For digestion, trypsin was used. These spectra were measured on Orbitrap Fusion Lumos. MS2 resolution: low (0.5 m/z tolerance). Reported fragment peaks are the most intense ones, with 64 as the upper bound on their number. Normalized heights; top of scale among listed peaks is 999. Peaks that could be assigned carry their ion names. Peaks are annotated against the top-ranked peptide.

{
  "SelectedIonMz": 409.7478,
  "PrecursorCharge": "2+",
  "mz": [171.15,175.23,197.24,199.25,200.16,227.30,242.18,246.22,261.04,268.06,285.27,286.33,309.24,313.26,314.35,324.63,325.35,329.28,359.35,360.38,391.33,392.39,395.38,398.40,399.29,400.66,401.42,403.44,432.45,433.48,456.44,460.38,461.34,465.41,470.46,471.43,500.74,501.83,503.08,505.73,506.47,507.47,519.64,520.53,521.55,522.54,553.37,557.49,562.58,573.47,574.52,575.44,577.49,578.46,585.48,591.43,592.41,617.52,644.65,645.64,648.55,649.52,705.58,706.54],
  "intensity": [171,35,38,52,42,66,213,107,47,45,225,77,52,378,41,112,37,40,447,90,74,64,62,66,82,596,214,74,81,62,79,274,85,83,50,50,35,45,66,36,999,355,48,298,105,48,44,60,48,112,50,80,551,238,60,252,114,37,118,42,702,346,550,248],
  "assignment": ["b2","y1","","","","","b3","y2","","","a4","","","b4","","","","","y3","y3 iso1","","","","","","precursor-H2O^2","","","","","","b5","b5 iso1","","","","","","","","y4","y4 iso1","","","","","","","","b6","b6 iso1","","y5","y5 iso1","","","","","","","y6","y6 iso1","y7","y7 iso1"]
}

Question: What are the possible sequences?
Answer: LGAAFIAR (99%)

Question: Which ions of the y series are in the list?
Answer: y1, y2, y3, y4, y5, y6 and y7.

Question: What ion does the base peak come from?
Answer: The peak at m/z 506.47 comes from y4, that is, the last 4 residues (FIAR), charge 1+.